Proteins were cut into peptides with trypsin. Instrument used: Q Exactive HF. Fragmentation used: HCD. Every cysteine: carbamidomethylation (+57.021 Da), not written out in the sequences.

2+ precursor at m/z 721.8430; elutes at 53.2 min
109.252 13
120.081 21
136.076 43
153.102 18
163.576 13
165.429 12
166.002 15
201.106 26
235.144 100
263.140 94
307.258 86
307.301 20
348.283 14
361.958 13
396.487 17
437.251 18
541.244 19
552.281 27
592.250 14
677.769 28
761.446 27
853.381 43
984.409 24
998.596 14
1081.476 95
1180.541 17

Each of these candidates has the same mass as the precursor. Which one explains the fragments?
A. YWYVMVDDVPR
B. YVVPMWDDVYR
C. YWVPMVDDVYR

The answer is YVVPMWDDVYR, option B. Matched b and y ions by option: 0 for A, 8 for B and 2 for C.

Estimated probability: 99%
Ion assignments:
Imm-Y: 136.08
a2: 235.14
b2: 263.14
y3: 437.25
y8(2+): 541.24
y4: 552.28
y6: 853.38
y7: 984.41
y8: 1081.48
y9: 1180.54